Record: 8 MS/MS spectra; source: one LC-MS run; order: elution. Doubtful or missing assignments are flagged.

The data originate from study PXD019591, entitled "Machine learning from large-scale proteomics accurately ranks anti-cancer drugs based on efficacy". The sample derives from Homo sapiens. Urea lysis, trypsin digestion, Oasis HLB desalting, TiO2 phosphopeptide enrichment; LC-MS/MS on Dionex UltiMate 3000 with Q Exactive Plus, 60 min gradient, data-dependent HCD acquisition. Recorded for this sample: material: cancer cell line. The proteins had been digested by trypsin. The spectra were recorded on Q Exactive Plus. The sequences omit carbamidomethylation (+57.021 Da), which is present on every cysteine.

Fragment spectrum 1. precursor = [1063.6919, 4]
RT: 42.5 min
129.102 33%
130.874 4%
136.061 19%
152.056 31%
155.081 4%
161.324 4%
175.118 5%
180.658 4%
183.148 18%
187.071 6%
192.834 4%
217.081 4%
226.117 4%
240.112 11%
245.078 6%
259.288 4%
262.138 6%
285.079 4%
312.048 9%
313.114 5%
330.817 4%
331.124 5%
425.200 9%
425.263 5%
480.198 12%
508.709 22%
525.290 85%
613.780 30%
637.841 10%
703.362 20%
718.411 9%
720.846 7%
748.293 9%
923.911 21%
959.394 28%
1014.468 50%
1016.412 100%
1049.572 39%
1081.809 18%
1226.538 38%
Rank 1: QEKPVNGEDKGDSGVDTQNS(ph)EGNADEEDPLGPNCYYDK isolated at M+1 (less likely); QEKPVNGEDKGDS(ph)GVDTQNSEGNADEEDPLGPNCYYDK isolated at M+1 (less likely); QEKPVNGEDKGDSGVDT(ph)QNSEGNADEEDPLGPNCYYDK isolated at M+1 (less likely)
These differ only in where the modification sits.
Precursor neutral mass: 4250.738 Da (M+1 peak)
Fragment annotation, assuming the first: y1-H2O 129.102, y2 262.138, y3 425.200, y7++ 480.198, y8++ 508.709, y10++ 613.780, y5 748.293, y7 959.394, y8 1016.412, y10 1226.538

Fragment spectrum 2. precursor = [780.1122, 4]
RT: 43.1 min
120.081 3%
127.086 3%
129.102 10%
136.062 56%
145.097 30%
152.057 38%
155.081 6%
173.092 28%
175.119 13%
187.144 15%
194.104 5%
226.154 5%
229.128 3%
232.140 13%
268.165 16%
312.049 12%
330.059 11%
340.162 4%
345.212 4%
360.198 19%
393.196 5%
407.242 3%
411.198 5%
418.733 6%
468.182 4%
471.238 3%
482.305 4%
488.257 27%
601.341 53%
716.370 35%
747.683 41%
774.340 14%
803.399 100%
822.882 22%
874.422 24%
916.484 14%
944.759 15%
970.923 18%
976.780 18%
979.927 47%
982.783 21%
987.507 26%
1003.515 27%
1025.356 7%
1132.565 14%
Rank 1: ATLGTN(deam)GHHGLVPKENDY(ph)ESISDLQQGR (highly likely)
Chemical formula: C128H202N39O50P
Calculated monoisotopic mass: 3116.4200 Da
Error: -0.1 ppm
Bond coverage: 13 of 27
Protein's organism: Homo sapiens
Precursor neutral mass: 3116.420 Da
Fragment annotation: a2 145.097, b2-H2O 155.081, b2 173.092, y1 175.119, internal-PK 226.154, y2 232.140, b3-H2O 268.165, y3 360.198, y7-H2O++ 393.196, internal-HGLV 407.242, y4 488.257, y5 601.341, y6 716.370, y7 803.399, y8 916.484, y25+++ 944.759, y16-H2O++ 970.923, y16++ 979.927, y9 1003.515, y10 1132.565

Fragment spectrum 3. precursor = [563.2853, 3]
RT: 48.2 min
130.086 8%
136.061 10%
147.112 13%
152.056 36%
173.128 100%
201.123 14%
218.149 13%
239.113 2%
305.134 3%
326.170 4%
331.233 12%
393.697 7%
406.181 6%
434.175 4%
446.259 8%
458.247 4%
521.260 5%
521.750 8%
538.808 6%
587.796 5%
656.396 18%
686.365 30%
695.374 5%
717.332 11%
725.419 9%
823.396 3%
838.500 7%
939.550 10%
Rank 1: SIQGQHTIS(ph)PLDLAK (almost certain)
Chemical formula: C70H119N20O26P
Calculated monoisotopic mass: 1686.8342 Da
Error: -0.1 ppm
Bond coverage: 8 of 14
Protein's organism: Homo sapiens
Precursor neutral mass: 1686.834 Da
Fragment annotation: y1-NH3 130.086, y1 147.112, a2 173.128, b2 201.123, y2 218.149, internal-HT 239.113, internal-PLD 326.170, y3 331.233, y4 446.259, y10-H3PO4++ 538.808, y10++ 587.796, y6 656.396, y13-H3PO4++ 695.374, y7-H3PO4 725.419, y7 823.396, y8-H3PO4 838.500, y9-H3PO4 939.550

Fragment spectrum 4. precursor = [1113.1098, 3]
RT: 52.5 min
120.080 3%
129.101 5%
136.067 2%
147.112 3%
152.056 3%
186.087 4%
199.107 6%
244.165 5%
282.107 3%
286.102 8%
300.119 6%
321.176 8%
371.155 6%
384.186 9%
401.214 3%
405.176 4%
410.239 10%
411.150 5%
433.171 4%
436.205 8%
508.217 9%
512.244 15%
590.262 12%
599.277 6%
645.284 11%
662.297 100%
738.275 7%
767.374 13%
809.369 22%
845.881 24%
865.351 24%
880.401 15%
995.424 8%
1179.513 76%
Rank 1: TDSFSSM(ox)TSDSDTTS(ph)PTGQQPSDAFPEDSSK isolated at M+1 (less likely); TDS(ph)FSSM(ox)TSDSDTTSPTGQQPSDAFPEDSSK isolated at M+1 (less likely); TDSFSSM(ox)TS(ph)DSDTTSPTGQQPSDAFPEDSSK isolated at M+1 (less likely); TDSFSS(ph)M(ox)TSDSDTTSPTGQQPSDAFPEDSSK isolated at M+1 (less likely)
These differ only in where the modification sits.
Precursor neutral mass: 3336.308 Da (M+1 peak)
Fragment annotation, assuming the first: imm F 120.080, y1-H2O 129.101, y1 147.112, internal-GQ 186.087, internal-PT 199.107, internal-PSD-H2O 282.107, b3-H2O 286.102, internal-PSD 300.119, y3 321.176, internal-PSDA 371.155, internal-PTGQ 384.186, b4-H2O 433.171, y4 436.205, internal-PTGQQ 512.244, y11++ 590.262, y6 662.297, y7 809.369, y16++ 845.881, y8 880.401, y9 995.424, y11 1179.513

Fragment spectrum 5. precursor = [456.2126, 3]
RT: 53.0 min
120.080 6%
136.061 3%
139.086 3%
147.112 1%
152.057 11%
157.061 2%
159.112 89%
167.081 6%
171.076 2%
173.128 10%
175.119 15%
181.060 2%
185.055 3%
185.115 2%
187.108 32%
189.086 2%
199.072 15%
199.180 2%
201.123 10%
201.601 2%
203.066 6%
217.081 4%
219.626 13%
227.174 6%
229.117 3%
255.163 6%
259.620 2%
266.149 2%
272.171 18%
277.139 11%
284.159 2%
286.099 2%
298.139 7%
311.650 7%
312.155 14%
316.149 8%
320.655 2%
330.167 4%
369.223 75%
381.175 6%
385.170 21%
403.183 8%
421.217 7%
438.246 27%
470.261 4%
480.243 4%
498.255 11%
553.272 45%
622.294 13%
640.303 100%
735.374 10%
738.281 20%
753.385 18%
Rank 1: SVESLLSDS(ph)PPR (almost certain)
Chemical formula: C54H92N15O24P
Calculated monoisotopic mass: 1365.6177 Da
Error: -1.3 ppm
Bond coverage: 8 of 11
Protein's organism: Homo sapiens
Precursor neutral mass: 1365.616 Da
Fragment annotation: a2 159.112, internal-SL-CO 173.128, y1 175.119, internal-SD-H2O 185.055, y3++ 185.115, b2 187.108, internal-ES-CO 189.086, internal-ES-H2O 199.072, internal-LL-CO 199.180, internal-SL 201.123, internal-SD 203.066, internal-ES 217.081, y4-H3PO4++ 219.626, internal-LL 227.174, internal-VE 229.117, y2 272.171, y5-H3PO4++ 277.139, b3-H2O 298.139, internal-ESL-H2O 312.155, b3 316.149, y6-H3PO4++ 320.655, internal-ESL 330.167, y3 369.223, b4-H2O 385.170, b4 403.183, y4-H3PO4 438.246, b5-H2O 498.255, y5-H3PO4 553.272, y11++ 640.303, y6 738.281, y7-H3PO4 753.385

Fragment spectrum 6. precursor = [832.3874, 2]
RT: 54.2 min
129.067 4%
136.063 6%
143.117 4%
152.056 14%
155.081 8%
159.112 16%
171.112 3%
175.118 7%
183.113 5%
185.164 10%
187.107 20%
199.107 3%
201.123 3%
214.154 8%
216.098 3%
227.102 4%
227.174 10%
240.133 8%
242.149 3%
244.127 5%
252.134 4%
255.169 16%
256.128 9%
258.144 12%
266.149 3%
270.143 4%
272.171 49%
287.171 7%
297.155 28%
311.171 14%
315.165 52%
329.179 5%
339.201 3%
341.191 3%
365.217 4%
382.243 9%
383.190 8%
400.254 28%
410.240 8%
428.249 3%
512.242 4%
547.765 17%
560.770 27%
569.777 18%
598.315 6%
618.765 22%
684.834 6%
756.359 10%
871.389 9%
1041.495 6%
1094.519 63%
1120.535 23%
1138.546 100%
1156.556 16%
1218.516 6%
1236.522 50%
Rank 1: SVAGIPGLDEANTS(ph)PR (almost certain)
Chemical formula: C66H111N20O28P
Calculated monoisotopic mass: 1662.7614 Da
Error: -0.7 ppm
Bond coverage: 6 of 15
Protein's organism: Homo sapiens
Precursor neutral mass: 1662.760 Da
Fragment annotation: internal-AG 129.067, internal-VA-CO 143.117, internal-PG 155.081, a2 159.112, internal-VA 171.112, y1 175.118, b2 187.107, internal-NT 216.098, b3-H2O 240.133, internal-AGI 242.149, b3 258.144, y2 272.171, a4 287.171, b4-H2O 297.155, b4 315.165, internal-AGIP 339.201, y3-H3PO4 341.191, internal-PGLD 383.190, a5 400.254, b5-H2O 410.240, b5 428.249, y11-H3PO4++ 569.777, y11++ 618.765, y7-H3PO4 756.359, y8-H3PO4 871.389, y10-H3PO4 1041.495, y11-H3PO4 1138.546, y11-H2O 1218.516, y11 1236.522

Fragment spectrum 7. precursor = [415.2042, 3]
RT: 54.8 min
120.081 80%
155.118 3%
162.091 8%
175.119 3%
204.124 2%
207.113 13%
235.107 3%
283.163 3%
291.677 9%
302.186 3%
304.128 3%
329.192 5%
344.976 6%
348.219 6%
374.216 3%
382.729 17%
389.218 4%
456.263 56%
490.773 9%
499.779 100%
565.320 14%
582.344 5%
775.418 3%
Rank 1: FSFS(ph)LPRPGR (almost certain)
Chemical formula: C54H83N16O16P
Calculated monoisotopic mass: 1242.5911 Da
Error: -0.2 ppm
Bond coverage: 5 of 9
Protein's organism: Homo sapiens
Precursor neutral mass: 1242.591 Da
Fragment annotation: imm F 120.081, y1 175.119, a2 207.113, b2 235.107, y5-NH3++ 283.163, y5++ 291.677, y3 329.192, y6++ 348.219, y7-H3PO4++ 382.729, y8-H3PO4++ 456.263, y9-H3PO4++ 499.779, y5-NH3 565.320, y5 582.344

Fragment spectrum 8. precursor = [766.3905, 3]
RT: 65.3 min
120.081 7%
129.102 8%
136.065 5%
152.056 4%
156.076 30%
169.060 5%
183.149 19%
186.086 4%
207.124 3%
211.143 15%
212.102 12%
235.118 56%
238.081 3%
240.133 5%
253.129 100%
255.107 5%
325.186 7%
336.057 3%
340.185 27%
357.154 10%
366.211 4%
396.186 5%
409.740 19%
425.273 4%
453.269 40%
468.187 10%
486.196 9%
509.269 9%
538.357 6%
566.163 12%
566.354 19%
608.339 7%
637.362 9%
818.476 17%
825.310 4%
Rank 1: QGS(ph)FTIEKPSPNIPIELIPH (about even); QGSFTIEKPS(ph)PNIPIELIPH (less likely); QGSFT(ph)IEKPSPNIPIELIPH (less likely)
These differ only in where the modification sits.
Protein's organism: Homo sapiens
Precursor neutral mass: 2296.150 Da
Fragment annotation, assuming the first: imm F 120.081, y1 156.076, b2-NH3 169.060, internal-IP-CO 183.149, b2 186.086, internal-IP 211.143, internal-PN 212.102, y2-H2O 235.118, y2 253.129, b3-H3PO4 255.107, internal-PNI 325.186, b3-NH3 336.057, internal-PIE 340.185, y3 366.211, internal-PSPN 396.186, y7++ 409.740, internal-IPIE 453.269, internal-PSPNI 509.269, internal-PIELI 566.354, y5 608.339, y7 818.476, b7-H2O 825.310